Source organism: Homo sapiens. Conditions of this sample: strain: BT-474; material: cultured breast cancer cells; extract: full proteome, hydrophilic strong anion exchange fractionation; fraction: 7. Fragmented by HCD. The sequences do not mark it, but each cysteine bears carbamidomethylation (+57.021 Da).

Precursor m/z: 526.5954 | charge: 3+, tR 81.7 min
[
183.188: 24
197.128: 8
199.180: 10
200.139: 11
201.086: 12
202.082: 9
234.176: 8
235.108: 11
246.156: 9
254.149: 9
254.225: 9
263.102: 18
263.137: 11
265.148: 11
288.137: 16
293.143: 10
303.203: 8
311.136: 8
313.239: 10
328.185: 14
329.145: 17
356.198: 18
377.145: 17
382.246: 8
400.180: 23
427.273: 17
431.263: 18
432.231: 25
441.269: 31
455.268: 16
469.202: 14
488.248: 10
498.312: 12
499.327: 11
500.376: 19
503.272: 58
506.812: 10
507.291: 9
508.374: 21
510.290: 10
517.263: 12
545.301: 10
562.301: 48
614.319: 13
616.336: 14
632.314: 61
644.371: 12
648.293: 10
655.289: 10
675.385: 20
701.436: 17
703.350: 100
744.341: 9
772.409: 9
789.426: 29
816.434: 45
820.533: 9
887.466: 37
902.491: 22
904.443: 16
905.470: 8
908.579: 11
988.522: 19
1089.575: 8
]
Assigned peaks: 703.35: y6 | 632.31: y5 | 503.27: y4 | 816.43: y7 | 887.47: y8 | 432.23: y3 | 988.52: y9 | 288.14: b2 | 246.16: y2 | 1089.58: y10
Matches: {"[+43.0058]-MLSNTTAIAEAWAR": 0.99}
Formula: C67H108N20O22S | Monoisotopic mass: 1576.7668 Da | Precursor mass error: -1.5 ppm | Intensity explained: 33% | Bond coverage: 10 of 13 | Measured neutral mass: 1576.764 Da